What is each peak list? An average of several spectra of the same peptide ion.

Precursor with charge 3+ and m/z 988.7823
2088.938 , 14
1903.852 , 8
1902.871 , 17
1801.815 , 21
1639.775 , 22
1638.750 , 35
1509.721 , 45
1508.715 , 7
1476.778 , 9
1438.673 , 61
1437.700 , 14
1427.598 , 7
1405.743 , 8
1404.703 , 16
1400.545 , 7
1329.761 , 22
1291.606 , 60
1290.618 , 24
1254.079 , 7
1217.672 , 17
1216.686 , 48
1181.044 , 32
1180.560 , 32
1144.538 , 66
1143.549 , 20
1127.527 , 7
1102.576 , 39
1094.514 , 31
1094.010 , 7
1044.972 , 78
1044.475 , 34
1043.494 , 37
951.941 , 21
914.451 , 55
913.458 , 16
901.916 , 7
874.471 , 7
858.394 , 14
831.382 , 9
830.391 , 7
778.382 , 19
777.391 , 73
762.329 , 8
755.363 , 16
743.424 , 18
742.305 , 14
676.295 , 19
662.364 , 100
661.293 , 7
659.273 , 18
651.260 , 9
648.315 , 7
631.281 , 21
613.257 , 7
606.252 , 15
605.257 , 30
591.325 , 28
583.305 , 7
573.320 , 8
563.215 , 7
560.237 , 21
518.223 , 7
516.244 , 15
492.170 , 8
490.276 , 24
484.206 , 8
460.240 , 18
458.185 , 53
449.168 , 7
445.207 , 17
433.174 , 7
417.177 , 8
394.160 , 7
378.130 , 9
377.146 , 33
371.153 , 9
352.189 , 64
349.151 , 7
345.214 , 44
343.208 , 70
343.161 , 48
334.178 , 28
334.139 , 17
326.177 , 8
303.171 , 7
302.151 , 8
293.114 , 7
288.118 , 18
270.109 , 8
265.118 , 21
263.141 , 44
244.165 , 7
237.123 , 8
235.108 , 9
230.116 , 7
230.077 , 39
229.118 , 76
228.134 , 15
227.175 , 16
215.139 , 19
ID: DLNDFATVN[Deamidated]ATYEAFFTEHN[Deamidated]ATFPAR
Reliability: 99%
Close rivals: none
PTMs: deamidation on N9 and deamidation on N20 | Theoretical neutral mass: 2963.3250 Da | Matched intensity: 64% | Bond coverage: 20 of 25 | Taxon: Escherichia coli | Order not shown by the fragments: D1-L2, T7-V8, N9-A10, P24-R26
Labelled peaks: 662.364 y(6)+; 1044.972 y(18)++; 229.118 b(2)+; 777.391 y(7)+; 343.208 y(3)+; 1144.538 y(10)+; 1438.673 y(12)+; 1291.606 y(11)+; 914.451 y(8)+; 458.185 b(4)+; 343.161 b(3)+; 1509.721 y(13)+; 230.077 internal ND; 1043.494 y(9)+; 1638.750 y(14)+; 1044.475 b(10)-H2O+; 377.146 internal NDF; 1180.560 y(21)++; 1181.044 y(21)++ 13C; 605.257 b(5)+; 591.325 y(5)+; 490.276 y(4)+; 1639.775 y(14)+ 13C; 1801.815 y(15)+; 265.118 internal TY; 951.941 y(16)++; 778.382 y(7)+ 13C; 676.295 b(6)+; 659.273 b(6)-NH3+; 288.118 internal N[Deamidated]AT; 334.139 internal DFA; 1902.871 y(16)+; 755.363 y(13)++; 606.252 b(5)+ 13C; 228.134 internal LN; 2088.938 y(18)+; 858.394 b(8)-H2O+; 237.123 internal TY-CO; 1903.852 b(17)-H2O+; 326.177 y(3)-NH3+; 270.109 internal N[Deamidated]AT-H2O; 573.320 y(5)-H2O+; 293.114 internal YE; 1127.527 y(10)-NH3+; 1254.079 y(22)++; 394.160 internal TYE

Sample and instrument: Taxonomy: Escherichia coli. MS2 fragmentation method: HCD.